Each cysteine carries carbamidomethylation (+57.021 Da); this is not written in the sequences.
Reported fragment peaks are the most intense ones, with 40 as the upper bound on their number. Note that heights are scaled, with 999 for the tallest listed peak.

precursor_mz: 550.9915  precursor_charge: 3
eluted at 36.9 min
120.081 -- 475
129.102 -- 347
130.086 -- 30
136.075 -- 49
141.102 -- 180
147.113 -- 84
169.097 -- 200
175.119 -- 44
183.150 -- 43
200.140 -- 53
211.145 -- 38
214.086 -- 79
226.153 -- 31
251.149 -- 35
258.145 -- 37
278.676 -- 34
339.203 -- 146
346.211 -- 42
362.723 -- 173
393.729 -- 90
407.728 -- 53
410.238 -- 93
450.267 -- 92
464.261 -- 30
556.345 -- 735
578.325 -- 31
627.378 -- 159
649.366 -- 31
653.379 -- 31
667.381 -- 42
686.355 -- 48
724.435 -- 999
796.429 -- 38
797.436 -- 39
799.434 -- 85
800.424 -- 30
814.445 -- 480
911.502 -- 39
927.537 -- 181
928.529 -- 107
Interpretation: KPKDPTFIPAPIQAK
Probability correct: 99%
Molecular formula: C78H127N19O20
Calculated mass: 1649.9505 Da
Error: +1.3 ppm
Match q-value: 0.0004
Precursor neutral mass: 1649.953 Da
Fragment annotation:
mz,ion
120.081,immonium F
129.102,y1-H2O
130.086,y1-NH3
141.102,int. PA-CO
147.113,y1
169.097,int. PA
183.150,int. IP-CO
200.140,y2-H2O
211.145,int. IP
226.153,b2
278.676,y5^2
339.203,int. PIQ
346.211,y3
362.723,y7^2
407.728,b7^2
410.238,int. APIQ
464.261,b8^2
556.345,y5
627.378,y6
649.366,y12^2
653.379,b12^2
667.381,b6
686.355,int. PKDPTF
724.435,y7
796.429,b7-H2O
797.436,b7-H2O isotope
814.445,b7
927.537,b8

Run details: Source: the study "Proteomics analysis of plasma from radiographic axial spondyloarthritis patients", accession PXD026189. The material is from Homo sapiens. Sample details: material: depleted plasma; treatment: adalimumab; clinical group: axial spondyloarthritis, responder. Proteolysis: trypsin. Mass spectrometer: Q Exactive HF.